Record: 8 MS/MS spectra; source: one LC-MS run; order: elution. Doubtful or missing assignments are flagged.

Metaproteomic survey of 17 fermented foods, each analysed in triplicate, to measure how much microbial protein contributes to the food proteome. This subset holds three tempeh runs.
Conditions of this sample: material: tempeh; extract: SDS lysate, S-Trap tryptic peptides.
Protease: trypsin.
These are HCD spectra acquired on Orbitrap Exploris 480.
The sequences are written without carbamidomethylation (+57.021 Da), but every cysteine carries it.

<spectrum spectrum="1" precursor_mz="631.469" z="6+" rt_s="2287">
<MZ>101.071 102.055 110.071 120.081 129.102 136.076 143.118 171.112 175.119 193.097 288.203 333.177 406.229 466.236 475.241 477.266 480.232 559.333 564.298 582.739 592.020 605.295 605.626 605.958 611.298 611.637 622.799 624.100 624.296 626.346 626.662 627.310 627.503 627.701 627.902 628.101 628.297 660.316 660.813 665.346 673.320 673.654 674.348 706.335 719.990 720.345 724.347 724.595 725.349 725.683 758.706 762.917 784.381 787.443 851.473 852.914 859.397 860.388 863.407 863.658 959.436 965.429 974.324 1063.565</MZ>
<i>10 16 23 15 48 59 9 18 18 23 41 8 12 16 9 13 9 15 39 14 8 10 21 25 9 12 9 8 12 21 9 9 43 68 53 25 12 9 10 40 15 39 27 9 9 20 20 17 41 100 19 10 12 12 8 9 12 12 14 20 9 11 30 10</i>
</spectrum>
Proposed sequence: LGYGDDTTEKTQTNHKEENTSNEKPSTITSATSAK
Estimated probability: 60%
Other possibilities: other 40%
Identified fragments: Imm-Q (101.071), Imm-E (102.055), Imm-H (110.071), y1-H2O (129.102), Imm-Y (136.076), a2 (143.118), b2 (171.112), y7++ (333.177), y4 (406.229), y10-NH3++ (475.241), y5 (477.266), y6 (564.298), y7 (665.346), y11 (1063.565)

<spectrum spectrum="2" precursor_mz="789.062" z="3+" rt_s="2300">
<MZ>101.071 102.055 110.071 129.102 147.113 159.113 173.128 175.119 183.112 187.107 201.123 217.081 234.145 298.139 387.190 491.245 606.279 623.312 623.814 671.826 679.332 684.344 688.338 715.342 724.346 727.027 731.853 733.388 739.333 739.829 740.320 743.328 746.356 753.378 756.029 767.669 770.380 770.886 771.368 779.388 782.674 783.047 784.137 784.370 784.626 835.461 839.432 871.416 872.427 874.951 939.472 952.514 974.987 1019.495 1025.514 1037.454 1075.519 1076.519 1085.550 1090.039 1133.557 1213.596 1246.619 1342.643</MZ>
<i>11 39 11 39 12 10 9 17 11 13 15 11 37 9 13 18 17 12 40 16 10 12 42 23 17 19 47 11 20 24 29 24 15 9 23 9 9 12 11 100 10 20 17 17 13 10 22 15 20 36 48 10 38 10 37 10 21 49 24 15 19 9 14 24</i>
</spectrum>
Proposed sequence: VSETAEATANKAAEMKEATREK
Estimated probability: 90%
Backbone bonds with an ion: 9 of 21
Order not fixed by the main ion series: T8-K16, E17-E21
Identified fragments: Imm-E (102.055), y1-H2O (129.102), y1 (147.113), a2 (159.113), b2 (187.107), b3-H2O (298.139), y11-H2O++ (623.312), y11-NH3++ (623.814), y20+++ (727.027), y6 (733.388), y15++ (839.432), y16++ (874.951), y17++ (939.472), y18++ (974.987), y19++ (1025.514), y20++ (1090.039), y21++ (1133.557), y11-NH3 (1246.619)
Looks chimeric with: LSEGLGFKHDQESK (2+, m/z 787.90): b2 (201.123), y2 (234.145), b4 (387.190), y4 (491.245), y6 (743.328), y9 (1075.519)

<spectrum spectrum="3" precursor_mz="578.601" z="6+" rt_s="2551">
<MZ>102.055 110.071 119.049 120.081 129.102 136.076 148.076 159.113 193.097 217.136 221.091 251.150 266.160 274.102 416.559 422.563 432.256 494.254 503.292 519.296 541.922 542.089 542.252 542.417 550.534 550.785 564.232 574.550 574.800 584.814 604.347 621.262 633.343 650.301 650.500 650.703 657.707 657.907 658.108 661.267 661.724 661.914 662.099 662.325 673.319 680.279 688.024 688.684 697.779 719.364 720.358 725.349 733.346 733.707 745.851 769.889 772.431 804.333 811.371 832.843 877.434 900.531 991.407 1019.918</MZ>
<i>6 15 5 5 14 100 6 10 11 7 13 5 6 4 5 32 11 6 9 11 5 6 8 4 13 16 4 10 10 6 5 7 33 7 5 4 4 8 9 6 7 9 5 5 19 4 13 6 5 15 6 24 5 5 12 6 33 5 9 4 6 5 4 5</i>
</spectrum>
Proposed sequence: YGPGYHDTDYGHGHGVGGTTGDPMHKPATAGTRV
Estimated probability: 90%
Backbone bonds with an ion: 11 of 33
Order not fixed by the main ion series: Y1-G2, P3-V16, G17-T19, G21-D22, P27-T29, G31-V34
Identified fragments: Imm-H (110.071), Imm-Y (136.076), a2 (193.097), b2 (221.091), internal-HK (266.160), internal-TGD (274.102), y12+++ (422.563), y4 (432.256), internal-PMHK (494.254), y5 (503.292), y10++ (519.296), y32^6 (541.922), y32^6 isotope (542.089), y32^6 2nd isotope (542.252), y32^6 3rd isotope (542.417), y11++ (584.814), y12++ (633.343), y14++ (719.364), y15++ (769.889), y8 (772.431), y18++ (877.434), y9 (900.531)

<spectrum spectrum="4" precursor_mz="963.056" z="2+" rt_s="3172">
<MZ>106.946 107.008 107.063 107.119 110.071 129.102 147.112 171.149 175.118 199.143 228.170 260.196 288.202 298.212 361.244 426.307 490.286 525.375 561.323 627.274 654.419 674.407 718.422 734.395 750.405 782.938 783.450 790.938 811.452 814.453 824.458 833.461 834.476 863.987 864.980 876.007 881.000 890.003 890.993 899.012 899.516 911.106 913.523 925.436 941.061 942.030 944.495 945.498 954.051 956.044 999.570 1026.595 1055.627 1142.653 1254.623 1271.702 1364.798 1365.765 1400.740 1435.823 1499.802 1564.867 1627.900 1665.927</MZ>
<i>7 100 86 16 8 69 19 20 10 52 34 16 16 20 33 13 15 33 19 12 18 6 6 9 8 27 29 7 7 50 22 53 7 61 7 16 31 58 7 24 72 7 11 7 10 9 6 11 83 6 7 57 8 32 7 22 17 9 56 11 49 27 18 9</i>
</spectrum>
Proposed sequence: VVVKVEESRPGAIAETLK
Estimated probability: 99%
Backbone bonds with an ion: 15 of 17
Order not fixed by the main ion series: P10-A12
Identified fragments: y1-H2O (129.102), y1 (147.112), a2 (171.149), b2 (199.143), internal-VK (228.170), y2 (260.196), b3 (298.212), y3 (361.244), b4 (426.307), y4 (490.286), b5 (525.375), y5 (561.323), b6 (654.419), y6 (674.407), b14++ (718.422), y14++ (750.405), b15++ (782.938), y15++ (814.453), b16-H2O++ (824.458), b16++ (833.461), y16++ (863.987), b17-H2O++ (881.000), b17++ (890.003), y9 (899.516), y17++ (913.523), precursor-H2O++ (954.051), b9 (1026.595), y10 (1055.627), y11 (1142.653), y12 (1271.702), b13 (1364.798), y13 (1400.740), b14 (1435.823), y14 (1499.802), b15 (1564.867), y15 (1627.900), b16 (1665.927)

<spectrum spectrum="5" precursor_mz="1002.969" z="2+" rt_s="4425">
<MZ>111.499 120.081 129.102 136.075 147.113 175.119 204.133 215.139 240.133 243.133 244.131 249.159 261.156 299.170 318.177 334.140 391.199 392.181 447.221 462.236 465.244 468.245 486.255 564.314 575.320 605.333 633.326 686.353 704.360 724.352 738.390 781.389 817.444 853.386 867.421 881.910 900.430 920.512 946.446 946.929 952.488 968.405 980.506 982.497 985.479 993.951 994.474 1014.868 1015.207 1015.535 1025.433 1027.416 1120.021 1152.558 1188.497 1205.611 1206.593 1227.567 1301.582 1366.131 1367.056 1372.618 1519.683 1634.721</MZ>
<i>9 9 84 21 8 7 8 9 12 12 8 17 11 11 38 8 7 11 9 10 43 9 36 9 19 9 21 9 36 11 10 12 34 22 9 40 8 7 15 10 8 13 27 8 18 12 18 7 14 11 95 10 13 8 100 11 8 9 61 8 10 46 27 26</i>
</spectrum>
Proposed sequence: IEKDFALYGDECVFGGGK
Estimated probability: 99%
Backbone bonds with an ion: 15 of 17
Order not fixed by the main ion series: I1-E2, E11-C12
Identified fragments: Imm-F (120.081), y1-H2O (129.102), Imm-Y (136.075), y1 (147.113), y2 (204.133), a2 (215.139), b2 (243.133), y3-NH3 (244.131), y3 (261.156), y4 (318.177), internal-DFA (334.140), internal-KDF (391.199), internal-DFAL (447.221), internal-KDFA (462.236), y5 (465.244), b4-H2O (468.245), b4 (486.255), y6 (564.314), a5 (605.333), b5 (633.326), b6-H2O (686.353), b6 (704.360), b7 (817.444), y8 (853.386), y16++ (881.910), y9 (968.405), b8 (980.506), y10 (1025.433), b10 (1152.558), y11 (1188.497), y12 (1301.582), y13 (1372.618), y14 (1519.683), y15 (1634.721)

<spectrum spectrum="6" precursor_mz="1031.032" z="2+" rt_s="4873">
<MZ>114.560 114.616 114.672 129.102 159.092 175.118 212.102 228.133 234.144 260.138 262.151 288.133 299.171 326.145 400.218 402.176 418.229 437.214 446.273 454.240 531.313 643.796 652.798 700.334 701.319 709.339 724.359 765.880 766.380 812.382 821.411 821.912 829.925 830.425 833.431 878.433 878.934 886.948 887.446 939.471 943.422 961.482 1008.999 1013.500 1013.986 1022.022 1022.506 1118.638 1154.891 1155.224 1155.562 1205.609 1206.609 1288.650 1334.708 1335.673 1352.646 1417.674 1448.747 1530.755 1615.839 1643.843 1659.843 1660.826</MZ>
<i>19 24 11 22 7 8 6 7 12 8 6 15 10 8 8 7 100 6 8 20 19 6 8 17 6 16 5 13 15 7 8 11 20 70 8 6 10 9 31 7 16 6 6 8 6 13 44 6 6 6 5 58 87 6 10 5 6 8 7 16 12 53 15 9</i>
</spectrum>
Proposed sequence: NRCGPVQMPYTLLLPSSK
Estimated probability: 90%
Backbone bonds with an ion: 7 of 17
Order not fixed by the main ion series: N1-Q7, P9-T11, P15-S16, S17-K18
Identified fragments: y1-H2O (129.102), y2 (234.144), y4-H2O (400.218), y4 (418.229), y5 (531.313), b11-H2O++ (643.796), b11++ (652.798), b12-H2O++ (700.334), b12++ (709.339), b13++ (765.880), b13++ isotope (766.380), b7 (812.382), y16-H2O++ (886.948), y16-NH3++ (887.446), b8 (943.422), precursor-H2O++ (1022.022), y10 (1118.638), b12 (1417.674), b13 (1530.755), a14 (1615.839), b14 (1643.843)

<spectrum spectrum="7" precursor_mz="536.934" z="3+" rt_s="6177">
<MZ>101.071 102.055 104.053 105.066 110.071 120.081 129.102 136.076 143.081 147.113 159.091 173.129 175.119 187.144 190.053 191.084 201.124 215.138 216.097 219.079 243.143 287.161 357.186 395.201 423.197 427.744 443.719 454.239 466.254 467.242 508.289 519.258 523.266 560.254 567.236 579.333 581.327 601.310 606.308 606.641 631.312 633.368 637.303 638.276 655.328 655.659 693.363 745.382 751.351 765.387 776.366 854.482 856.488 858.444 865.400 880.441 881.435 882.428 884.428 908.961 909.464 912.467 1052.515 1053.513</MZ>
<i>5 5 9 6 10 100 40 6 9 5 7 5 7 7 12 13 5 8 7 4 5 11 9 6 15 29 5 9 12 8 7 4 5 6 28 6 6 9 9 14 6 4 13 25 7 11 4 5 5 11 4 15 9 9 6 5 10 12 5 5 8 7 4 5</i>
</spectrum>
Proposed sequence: MEKELINLATMCR
Estimated probability: 90%
Backbone bonds with an ion: 6 of 12
Order not fixed by the main ion series: M1-L5, T10-C12
Identified fragments: Imm-E (102.055), Imm-M (104.053), y1 (175.119), y4 (567.236), b5 (631.312), y5 (638.276), y6 (751.351), b7 (858.444), y7 (865.400)
Looks chimeric with: NKNPFLFGSNRFETLFKNQYGR (5+, m/z 536.28): b2 (243.143), b3 (357.186), y3 (395.201), b4 (454.239), b5 (601.310), y5 (637.303), y7 (912.467)

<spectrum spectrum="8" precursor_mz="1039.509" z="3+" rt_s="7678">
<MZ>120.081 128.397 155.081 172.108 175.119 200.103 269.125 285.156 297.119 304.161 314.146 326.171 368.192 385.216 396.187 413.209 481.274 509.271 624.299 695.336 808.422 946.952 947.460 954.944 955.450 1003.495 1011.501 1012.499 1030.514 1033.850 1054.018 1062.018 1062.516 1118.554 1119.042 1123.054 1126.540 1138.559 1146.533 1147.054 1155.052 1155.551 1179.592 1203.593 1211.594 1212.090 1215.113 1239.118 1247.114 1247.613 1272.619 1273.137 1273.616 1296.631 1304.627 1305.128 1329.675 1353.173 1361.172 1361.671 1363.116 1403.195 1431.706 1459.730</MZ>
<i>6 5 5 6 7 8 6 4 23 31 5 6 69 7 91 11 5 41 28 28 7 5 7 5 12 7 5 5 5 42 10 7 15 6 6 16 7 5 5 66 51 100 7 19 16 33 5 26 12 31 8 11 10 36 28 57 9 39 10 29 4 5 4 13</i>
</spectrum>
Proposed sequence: [-17.0265]-QAGGVLDAIGETIAEIAETTRVM[+15.9949]VSGEDER
Estimated probability: 90%
Backbone bonds with an ion: 12 of 29
Order not fixed by the main ion series: Q1-G4, A14-D28
Identified fragments: a2 (155.081), y1 (175.119), a4 (269.125), internal-AGGV (285.156), b4 (297.119), y2 (304.161), a5 (368.192), b5 (396.187), a6 (481.274), b6 (509.271), b7 (624.299), b8 (695.336), b9 (808.422), y17++ (954.944), y17++ isotope (955.450), y18++ (1011.501), y19++ (1062.018), y19++ isotope (1062.516), y21-CH4SO++ (1123.054), y20++ (1126.540), y21-NH3++ (1146.533), y21++ (1155.052), y21++ isotope (1155.551), y22-CH4SO++ (1179.592), y22++ (1211.594), y22++ isotope (1212.090), y23-CH4SO++ (1215.113), y23++ (1247.114), b25-H2O++ (1247.613), y24-CH4SO++ (1272.619), y24++ (1304.627), y24++ isotope (1305.128), y25++ (1361.172), y25++ isotope (1361.671)